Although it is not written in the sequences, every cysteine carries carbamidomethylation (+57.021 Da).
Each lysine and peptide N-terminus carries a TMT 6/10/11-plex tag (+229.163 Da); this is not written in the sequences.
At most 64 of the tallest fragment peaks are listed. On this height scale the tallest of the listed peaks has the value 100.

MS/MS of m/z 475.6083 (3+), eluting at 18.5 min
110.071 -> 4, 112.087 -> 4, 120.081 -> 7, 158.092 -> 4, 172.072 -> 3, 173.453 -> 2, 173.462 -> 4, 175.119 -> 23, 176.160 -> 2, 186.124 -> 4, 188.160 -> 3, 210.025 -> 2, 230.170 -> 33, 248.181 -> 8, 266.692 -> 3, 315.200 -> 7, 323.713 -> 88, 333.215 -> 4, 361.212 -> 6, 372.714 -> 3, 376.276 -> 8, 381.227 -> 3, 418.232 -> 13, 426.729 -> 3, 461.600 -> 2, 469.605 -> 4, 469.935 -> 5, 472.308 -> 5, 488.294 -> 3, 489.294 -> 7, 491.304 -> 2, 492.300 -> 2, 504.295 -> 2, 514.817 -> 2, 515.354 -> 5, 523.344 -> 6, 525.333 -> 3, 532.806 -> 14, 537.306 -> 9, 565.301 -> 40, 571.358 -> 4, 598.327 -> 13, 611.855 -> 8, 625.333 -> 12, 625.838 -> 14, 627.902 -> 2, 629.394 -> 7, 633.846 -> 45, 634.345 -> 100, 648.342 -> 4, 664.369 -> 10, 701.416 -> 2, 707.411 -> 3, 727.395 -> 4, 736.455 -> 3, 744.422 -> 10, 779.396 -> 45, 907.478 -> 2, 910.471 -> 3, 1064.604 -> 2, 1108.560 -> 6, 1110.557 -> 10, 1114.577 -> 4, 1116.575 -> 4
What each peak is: {"175.12": "y1 +R", "266.69": "y2++ +K", "323.71": "y3++ +N", "381.23": "y4++ +D", "504.30": "y6++ +FV", "1064.60": "y7 +G", "532.81": "y7++", "361.21": "b1 +M", "418.23": "b2 +G", "565.30": "b3 +F", "664.37": "b4 +V", "779.40": "b5 +D", "158.09": "y1-NH3", "515.35": "y2-NH3", "629.39": "y3-NH3", "315.20": "y3-NH3++", "744.42": "y4-NH3", "372.71": "y4-NH3++", "333.22": "a1", "537.31": "a3", "469.61": "precursor-H2O+++", "469.94": "precursor-NH3+++", "472.31": "NK internal", "112.09": "Imm-R-NH3", "120.08": "Imm-F", "230.17": "intact tag"}
Best hit: MGFVDNKR
Certainty: confident, 99%
Mods: only the fixed ones; Bonds covered: 7 of 7; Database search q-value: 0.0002; Source protein: Dipeptidyl peptidase 4 (DPP4, P27487); Location: 616-623; Taxon: Homo sapiens; Measured neutral mass: 1423.803 Da; Order taken from the database: none

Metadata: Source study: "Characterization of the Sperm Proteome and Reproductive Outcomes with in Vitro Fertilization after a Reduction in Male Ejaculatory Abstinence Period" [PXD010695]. The biological source of the sample is Homo sapiens. Recorded for this sample: material: sperm from semen; clinical group: normal. The digesting enzyme was trypsin. Spectra from Orbitrap Fusion, fragmentation method HCD.